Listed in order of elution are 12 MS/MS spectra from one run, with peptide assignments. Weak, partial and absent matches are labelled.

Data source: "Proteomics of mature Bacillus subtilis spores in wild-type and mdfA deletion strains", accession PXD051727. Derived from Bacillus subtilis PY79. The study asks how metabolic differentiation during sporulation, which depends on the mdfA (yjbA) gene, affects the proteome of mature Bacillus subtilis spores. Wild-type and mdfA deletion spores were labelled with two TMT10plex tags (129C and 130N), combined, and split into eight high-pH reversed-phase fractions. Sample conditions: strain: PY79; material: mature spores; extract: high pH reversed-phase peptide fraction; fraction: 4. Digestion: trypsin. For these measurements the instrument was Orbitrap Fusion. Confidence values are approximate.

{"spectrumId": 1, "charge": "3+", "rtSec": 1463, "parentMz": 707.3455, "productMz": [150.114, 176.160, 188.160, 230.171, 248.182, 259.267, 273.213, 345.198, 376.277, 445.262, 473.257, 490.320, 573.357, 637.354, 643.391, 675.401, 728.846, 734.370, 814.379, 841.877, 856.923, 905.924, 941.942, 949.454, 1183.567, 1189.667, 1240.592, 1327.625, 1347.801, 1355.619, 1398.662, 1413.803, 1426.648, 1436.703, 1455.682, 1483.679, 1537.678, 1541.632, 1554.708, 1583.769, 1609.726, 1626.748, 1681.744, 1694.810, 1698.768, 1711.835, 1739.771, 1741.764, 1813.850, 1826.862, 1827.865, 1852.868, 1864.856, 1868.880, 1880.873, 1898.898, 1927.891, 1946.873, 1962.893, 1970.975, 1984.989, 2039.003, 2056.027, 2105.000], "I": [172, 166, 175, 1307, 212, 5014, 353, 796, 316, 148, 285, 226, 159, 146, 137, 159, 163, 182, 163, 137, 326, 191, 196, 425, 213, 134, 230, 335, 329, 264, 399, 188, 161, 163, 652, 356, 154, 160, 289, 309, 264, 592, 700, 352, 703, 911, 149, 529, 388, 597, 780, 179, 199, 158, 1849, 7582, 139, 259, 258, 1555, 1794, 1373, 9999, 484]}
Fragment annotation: none made
Peptide: unassigned

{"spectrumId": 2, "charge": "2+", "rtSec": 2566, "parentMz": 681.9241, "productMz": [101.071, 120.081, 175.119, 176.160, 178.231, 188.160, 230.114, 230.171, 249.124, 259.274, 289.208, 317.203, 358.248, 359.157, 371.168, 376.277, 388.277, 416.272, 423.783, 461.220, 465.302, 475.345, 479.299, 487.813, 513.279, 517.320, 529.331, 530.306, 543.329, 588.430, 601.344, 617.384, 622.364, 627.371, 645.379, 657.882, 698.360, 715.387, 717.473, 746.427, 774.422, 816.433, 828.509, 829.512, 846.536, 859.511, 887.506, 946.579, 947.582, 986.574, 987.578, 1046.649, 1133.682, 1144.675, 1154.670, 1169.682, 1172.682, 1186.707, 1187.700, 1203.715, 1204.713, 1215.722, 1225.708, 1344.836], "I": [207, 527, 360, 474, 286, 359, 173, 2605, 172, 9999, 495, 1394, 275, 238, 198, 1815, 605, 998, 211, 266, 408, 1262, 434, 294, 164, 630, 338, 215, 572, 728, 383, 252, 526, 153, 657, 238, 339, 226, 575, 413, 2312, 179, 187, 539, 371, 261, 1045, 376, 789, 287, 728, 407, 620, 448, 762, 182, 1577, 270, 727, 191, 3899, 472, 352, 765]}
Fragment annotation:
immonium Q: 101.071
tag ion: 230.171
a1: 289.208
b1: 317.203
int. TQE: 359.157
y1: 376.277
a2: 388.277
b2: 416.272
y2: 475.345
b3: 517.320
y3: 588.430
a4: 617.384
b4-H2O: 627.371
b4: 645.379
y4: 717.473
a5: 746.427
b5: 774.422
y5-NH3: 828.509
y5-NH3 13C: 829.512
a6: 859.511
b6: 887.506
y6: 946.579
y6 13C: 947.582
b7: 986.574
b7 13C: 987.578
Peptide: (+229.16)-SVTQEIVK(+229.16) at M+1 [very high]

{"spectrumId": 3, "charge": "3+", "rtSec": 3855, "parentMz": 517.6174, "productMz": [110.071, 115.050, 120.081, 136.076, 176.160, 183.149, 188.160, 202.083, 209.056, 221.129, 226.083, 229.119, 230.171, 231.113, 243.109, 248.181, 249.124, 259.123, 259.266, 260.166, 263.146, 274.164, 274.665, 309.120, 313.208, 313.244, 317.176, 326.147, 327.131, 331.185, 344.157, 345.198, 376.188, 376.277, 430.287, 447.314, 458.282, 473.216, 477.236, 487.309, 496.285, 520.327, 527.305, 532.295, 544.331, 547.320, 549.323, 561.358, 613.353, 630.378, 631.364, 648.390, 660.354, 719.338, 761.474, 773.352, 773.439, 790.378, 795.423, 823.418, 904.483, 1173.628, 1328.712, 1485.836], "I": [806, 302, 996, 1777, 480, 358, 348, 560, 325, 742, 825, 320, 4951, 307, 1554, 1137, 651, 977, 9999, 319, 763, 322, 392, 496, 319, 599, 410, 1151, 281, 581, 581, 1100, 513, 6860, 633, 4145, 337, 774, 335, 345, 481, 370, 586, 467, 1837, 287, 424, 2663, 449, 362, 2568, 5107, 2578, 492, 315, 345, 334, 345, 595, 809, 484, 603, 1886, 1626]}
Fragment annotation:
immonium F: 120.081
int. SN: 202.083
int. TF-CO: 221.129
b2-NH3: 226.083
int. LD: 229.119
tag ion: 230.171
int. TF-H2O: 231.113
b2: 243.109
int. TF: 249.124
b3-H2O: 326.147
b3-NH3: 327.131
b3: 344.157
int. FLD: 376.188
y1: 376.277
y2-NH3: 430.287
y2: 447.314
b4-H2O: 473.216
int. TFLD: 477.236
y3-NH3: 544.331
y3: 561.358
y4-H2O: 630.378
y4-NH3: 631.364
y4: 648.390
b6: 719.338
y5: 761.474
b7-NH3: 773.352
b7: 790.378
Peptide: NQTFLDAISNAK(+229.16) [very high]

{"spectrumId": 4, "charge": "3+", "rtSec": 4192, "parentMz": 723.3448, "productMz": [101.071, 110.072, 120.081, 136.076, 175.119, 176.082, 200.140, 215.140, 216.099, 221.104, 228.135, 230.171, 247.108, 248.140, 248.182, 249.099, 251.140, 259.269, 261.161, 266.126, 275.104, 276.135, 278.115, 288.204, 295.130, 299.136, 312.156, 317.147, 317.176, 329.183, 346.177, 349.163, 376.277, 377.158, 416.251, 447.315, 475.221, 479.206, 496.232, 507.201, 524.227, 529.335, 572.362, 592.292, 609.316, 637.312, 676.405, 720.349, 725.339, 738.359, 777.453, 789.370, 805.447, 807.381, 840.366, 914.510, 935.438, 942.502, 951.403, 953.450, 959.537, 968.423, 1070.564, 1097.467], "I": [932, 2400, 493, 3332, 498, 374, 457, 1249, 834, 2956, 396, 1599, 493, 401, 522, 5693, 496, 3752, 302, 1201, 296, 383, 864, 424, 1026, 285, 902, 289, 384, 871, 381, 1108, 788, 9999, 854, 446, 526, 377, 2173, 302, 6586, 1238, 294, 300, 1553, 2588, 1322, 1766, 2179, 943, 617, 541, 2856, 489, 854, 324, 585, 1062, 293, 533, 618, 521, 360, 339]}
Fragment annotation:
immonium Q: 101.071
immonium H: 110.072
immonium F: 120.081
immonium Y: 136.076
y1: 175.119
tag ion: 230.171
b1: 416.251
b2: 529.335
b3: 676.405
y6: 725.339
a4: 777.453
b4: 805.447
y7: 840.366
a5: 914.510
b5: 942.502
y8-NH3: 951.403
y8: 968.423
b6: 1070.564
y9: 1097.467
Peptide: (+229.16)-WLFEHQEQN(+0.98)GSWYGR at M+1 [high]

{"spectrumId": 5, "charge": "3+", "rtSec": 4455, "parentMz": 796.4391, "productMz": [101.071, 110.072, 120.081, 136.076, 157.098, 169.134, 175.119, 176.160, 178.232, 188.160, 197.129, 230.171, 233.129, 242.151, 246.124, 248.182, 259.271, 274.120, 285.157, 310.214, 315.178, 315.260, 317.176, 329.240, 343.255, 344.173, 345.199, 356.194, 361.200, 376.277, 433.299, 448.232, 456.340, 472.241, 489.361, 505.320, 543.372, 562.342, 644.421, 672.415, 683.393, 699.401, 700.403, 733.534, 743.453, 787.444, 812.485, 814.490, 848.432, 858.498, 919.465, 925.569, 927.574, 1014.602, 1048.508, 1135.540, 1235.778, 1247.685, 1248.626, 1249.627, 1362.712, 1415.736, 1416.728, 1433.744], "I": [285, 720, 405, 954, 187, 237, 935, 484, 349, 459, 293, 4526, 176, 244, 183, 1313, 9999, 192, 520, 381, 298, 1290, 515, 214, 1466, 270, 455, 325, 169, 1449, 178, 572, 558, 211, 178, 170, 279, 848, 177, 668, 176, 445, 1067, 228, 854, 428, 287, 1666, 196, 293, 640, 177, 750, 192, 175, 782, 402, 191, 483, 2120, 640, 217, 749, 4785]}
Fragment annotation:
immonium F: 120.081
tag ion: 230.171
a1: 315.260
b1: 343.255
y1: 376.277
b2: 456.340
b3: 543.372
a4: 644.421
b4: 672.415
b5: 743.453
b6: 814.490
b7: 927.574
b8: 1014.602
Peptide: (+229.16)-ILSEAALSESWRASFMK(+229.16) at M+3 [very high]

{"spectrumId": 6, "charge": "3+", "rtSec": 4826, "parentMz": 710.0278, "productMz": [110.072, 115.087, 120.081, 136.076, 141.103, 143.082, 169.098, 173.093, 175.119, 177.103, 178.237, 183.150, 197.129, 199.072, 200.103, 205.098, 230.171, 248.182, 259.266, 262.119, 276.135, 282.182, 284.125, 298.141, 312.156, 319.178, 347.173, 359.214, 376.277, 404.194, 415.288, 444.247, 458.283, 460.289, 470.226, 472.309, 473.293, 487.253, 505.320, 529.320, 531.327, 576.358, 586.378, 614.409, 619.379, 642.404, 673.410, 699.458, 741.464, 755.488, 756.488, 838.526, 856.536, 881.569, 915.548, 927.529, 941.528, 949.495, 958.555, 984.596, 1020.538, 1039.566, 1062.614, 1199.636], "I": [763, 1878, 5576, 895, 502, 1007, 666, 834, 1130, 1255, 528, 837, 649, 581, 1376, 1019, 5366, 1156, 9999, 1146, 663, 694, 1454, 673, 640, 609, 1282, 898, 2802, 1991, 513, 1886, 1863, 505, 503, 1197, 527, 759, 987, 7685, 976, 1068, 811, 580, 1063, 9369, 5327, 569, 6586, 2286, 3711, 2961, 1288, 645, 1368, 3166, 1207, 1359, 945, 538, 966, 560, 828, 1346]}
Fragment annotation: none made
Peptide: not identified

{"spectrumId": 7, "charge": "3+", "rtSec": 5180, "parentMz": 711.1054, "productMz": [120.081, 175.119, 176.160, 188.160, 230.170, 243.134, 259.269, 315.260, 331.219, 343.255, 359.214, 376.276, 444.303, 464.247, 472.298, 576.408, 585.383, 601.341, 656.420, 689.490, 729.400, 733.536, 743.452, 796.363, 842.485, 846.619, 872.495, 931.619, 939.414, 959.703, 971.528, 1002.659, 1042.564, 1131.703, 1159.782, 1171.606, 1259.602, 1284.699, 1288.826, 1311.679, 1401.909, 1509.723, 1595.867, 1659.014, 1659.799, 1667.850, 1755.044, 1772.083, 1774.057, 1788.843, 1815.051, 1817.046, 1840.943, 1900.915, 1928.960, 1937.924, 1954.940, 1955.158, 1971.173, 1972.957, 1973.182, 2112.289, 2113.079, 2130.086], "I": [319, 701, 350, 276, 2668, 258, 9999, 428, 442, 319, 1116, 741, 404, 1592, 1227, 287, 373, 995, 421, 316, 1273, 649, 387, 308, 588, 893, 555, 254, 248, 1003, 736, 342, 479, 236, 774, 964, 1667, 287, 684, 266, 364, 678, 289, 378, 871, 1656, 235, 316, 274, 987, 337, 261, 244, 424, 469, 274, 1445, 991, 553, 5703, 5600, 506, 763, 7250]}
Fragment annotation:
tag ion: 230.170
a1: 331.219
b1: 359.214
y1: 376.276
a2: 444.303
b2: 472.298
b3: 601.341
b4: 729.400
y2: 733.536
b5: 842.485
y3: 846.619
y4: 959.703
b6: 971.528
b7: 1042.564
y6: 1159.782
b8: 1171.606
b9: 1284.699
y7: 1288.826
y8: 1401.909
y10: 1659.014
b11: 1755.044
y11: 1772.083
Peptide: (+229.16)-EIEQLEAEILK(+229.16)K(+229.16) at M+1 [very high]

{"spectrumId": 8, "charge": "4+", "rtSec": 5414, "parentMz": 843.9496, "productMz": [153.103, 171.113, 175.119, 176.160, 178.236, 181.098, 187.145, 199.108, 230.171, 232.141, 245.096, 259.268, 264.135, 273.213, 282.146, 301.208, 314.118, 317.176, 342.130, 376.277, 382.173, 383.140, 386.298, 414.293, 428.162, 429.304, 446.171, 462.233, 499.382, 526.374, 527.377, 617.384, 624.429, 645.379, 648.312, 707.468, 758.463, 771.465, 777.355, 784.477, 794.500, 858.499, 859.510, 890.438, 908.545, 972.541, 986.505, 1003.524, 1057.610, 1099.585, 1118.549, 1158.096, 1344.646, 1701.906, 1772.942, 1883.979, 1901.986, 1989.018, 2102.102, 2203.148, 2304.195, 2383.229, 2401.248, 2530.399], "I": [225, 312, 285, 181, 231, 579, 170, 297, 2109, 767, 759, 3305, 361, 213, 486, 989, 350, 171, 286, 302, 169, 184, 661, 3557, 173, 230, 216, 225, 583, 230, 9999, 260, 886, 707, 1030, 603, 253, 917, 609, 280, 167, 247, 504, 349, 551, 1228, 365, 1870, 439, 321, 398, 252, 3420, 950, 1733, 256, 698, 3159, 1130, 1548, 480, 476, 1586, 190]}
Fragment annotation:
int. PT-CO: 171.113
y1: 175.119
y3^2: 181.098
int. PT: 199.108
tag ion: 230.171
y2: 232.141
int. PM(+15.99): 245.096
a1: 273.213
b1: 301.208
int. PED: 342.130
a2: 386.298
b2: 414.293
int. AK(+229.16): 429.304
int. PM(+15.99)SN: 446.171
y4: 462.233
a3: 499.382
b3: 527.377
b4: 624.429
int. SEAK(+229.16): 645.379
y5: 648.312
b5-CH4SO: 707.468
b5: 771.465
y6: 777.355
b6-CH4SO: 794.500
b6: 858.499
y7: 890.438
b7-CH4SO: 908.545
b7: 972.541
y8-NH3: 986.505
y8: 1003.524
y9: 1118.549
y11: 1344.646
y12: 1701.906
y13: 1772.942
y14-H2O: 1883.979
y14: 1901.986
y15: 1989.018
y16: 2102.102
y17: 2203.148
y18: 2304.195
y19-H2O: 2383.229
y19: 2401.248
Peptide: (+229.16)-AILPM(+15.99)SNPTTLSEAK(+229.16)PEDLIEWTEGR [very high]

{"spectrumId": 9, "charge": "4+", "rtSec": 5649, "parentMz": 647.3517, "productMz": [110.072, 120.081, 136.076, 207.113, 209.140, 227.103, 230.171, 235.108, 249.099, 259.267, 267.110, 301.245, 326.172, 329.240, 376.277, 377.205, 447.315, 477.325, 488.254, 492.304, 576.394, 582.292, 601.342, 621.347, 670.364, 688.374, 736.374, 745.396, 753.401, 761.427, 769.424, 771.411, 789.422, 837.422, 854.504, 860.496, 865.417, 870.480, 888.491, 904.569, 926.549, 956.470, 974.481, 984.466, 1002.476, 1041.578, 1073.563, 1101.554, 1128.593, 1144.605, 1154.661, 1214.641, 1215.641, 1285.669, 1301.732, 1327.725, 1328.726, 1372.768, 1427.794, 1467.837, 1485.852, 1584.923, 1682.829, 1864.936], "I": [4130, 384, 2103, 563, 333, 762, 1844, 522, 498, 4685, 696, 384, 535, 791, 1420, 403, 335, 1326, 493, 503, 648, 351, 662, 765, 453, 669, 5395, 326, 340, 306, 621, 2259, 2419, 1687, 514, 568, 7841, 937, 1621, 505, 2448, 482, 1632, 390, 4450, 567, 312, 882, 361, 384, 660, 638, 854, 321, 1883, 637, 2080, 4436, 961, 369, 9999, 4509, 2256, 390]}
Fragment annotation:
immonium H: 110.072
immonium F: 120.081
immonium Y: 136.076
tag ion: 230.171
int. EH-H2O: 249.099
int. EH: 267.110
a1: 301.245
b1: 329.240
y1: 376.277
y2: 477.325
b2: 492.304
y3: 576.394
b3: 621.347
b4: 736.374
a5: 837.422
b5: 865.417
y6: 904.569
a6: 974.481
b6-H2O: 984.466
b6: 1002.476
y7: 1041.578
b7: 1101.554
y8: 1154.661
b8: 1214.641
b8 13C: 1215.641
b9: 1285.669
y9: 1301.732
y10: 1372.768
y11-H2O: 1467.837
y11: 1485.852
y12: 1584.923
b12: 1682.829
b14-H2O: 1864.936
Peptide: (+229.16)-VYEDEHVLAFLDISQVTK(+229.16), carrying a sodium ion in place of a proton (+21.982 Da) at an undetermined site [high]

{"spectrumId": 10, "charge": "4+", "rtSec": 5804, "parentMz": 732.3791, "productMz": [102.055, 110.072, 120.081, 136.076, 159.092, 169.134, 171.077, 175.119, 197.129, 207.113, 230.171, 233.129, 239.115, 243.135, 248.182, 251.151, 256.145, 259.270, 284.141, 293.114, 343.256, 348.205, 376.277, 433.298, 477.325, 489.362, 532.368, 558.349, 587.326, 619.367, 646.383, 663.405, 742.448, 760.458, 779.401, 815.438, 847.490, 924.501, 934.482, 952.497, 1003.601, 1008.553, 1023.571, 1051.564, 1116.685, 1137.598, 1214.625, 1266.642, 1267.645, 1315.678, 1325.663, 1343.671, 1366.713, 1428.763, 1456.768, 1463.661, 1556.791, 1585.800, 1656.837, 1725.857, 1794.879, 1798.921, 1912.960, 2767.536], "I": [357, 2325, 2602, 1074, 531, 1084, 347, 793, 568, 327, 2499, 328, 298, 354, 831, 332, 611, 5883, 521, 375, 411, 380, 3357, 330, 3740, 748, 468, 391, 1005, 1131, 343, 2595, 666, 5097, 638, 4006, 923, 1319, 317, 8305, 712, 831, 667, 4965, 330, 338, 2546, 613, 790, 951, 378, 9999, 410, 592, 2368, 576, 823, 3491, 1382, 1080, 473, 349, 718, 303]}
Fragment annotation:
immonium E: 102.055
immonium H: 110.072
immonium F: 120.081
immonium Y: 136.076
immonium W: 159.092
tag ion: 230.171
int. EI: 243.135
int. PW-CO: 256.145
int. PW: 284.141
int. YE: 293.114
b1: 343.256
y1: 376.277
y2: 477.325
b3: 587.326
y3-NH3: 646.383
y3: 663.405
y4-H2O: 742.448
y4: 760.458
b5: 815.438
y5: 847.490
a6: 924.501
b6-H2O: 934.482
b6: 952.497
a7: 1023.571
b7: 1051.564
b8: 1214.625
a9: 1315.678
b9-H2O: 1325.663
b9: 1343.671
a10: 1428.763
b10: 1456.768
b11: 1585.800
b12: 1656.837
b13-H2O: 1725.857
Peptide: (+229.16)-LEDIDHVYEIEASSFTSPWTK(+229.16) at M+1 [low] / (+229.16)-IEDIDHVYEIEASSFTSPWTK(+229.16) at M+1 [low]
I/L variants: identical fragment masses.

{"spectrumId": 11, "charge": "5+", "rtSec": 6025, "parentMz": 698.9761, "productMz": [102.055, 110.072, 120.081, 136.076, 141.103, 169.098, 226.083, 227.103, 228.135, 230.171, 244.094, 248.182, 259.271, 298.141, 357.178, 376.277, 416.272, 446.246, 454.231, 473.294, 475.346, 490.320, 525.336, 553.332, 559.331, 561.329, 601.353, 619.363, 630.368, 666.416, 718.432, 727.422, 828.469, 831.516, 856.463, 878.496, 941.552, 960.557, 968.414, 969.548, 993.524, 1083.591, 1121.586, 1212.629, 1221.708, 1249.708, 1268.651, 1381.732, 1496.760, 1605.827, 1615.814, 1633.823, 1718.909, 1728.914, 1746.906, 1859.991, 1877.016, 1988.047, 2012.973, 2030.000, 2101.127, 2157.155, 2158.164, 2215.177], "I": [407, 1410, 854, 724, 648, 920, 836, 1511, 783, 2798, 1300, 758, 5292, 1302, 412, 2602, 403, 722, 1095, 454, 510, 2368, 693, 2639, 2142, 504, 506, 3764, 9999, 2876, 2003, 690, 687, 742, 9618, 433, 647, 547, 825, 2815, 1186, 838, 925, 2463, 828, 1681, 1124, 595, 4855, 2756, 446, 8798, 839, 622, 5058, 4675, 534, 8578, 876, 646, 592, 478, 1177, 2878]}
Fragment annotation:
immonium E: 102.055
immonium H: 110.072
immonium F: 120.081
int. PA-CO: 141.103
int. PA: 169.098
int. LGG: 228.135
tag ion: 230.171
int. DQ: 244.094
int. PAE: 298.141
y1: 376.277
b2: 416.272
y2-NH3: 473.294
y2: 490.320
a3: 525.336
b3: 553.332
y3-H2O: 601.353
y3: 619.363
b4: 666.416
y4: 718.432
y5: 831.516
b6: 878.496
y6: 960.557
b7: 993.524
b8: 1121.586
b9: 1268.651
b10: 1381.732
b11: 1496.760
a12: 1605.827
b12-H2O: 1615.814
b12: 1633.823
a13: 1718.909
b13: 1746.906
b14: 1859.991
b15: 1988.047
b16: 2101.127
b17: 2158.164
b18: 2215.177
Peptide: (+229.16)-VSHLPDDQFLDHIIQLGGM(+15.99)PAELVENK(+229.16) at M+1 [very high]

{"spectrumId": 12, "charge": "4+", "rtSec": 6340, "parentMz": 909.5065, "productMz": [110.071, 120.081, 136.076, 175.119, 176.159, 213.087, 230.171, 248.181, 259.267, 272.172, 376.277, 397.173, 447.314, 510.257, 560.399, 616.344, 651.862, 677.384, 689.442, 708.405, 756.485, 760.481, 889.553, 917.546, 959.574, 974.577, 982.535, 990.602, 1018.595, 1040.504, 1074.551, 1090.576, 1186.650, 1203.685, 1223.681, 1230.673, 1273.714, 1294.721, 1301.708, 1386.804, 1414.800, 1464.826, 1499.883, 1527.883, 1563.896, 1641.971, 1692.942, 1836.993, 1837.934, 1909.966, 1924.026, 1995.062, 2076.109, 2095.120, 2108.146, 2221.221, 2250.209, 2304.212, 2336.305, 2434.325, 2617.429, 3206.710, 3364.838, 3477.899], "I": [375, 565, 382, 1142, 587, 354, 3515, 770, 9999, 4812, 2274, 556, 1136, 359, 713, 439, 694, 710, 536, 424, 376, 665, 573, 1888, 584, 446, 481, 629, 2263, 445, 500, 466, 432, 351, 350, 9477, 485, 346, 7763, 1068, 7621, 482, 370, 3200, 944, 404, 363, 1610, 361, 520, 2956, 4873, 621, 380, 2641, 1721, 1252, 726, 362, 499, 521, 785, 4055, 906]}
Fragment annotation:
int. PD: 213.087
tag ion: 230.171
y1: 376.277
y2: 447.314
y3: 560.399
y4: 689.442
y5: 760.481
a4: 889.553
b4: 917.546
y7: 959.574
a5: 990.602
b5: 1018.595
y9: 1223.681
b7: 1230.673
a8: 1273.714
y10: 1294.721
b8: 1301.708
a9: 1386.804
b9: 1414.800
y12: 1464.826
a10: 1499.883
b10: 1527.883
y13: 1563.896
y14: 1692.942
y16: 1836.993
y17: 1924.026
y18: 1995.062
y19: 2108.146
y20: 2221.221
y24: 2617.429
Peptide: (+229.16)-SK(+229.16)NETPDALLIASGSEVGLAIEAQAELAK(+229.16) and a sodium ion in place of a proton (+21.982 Da), position not fixed by the fragments [high]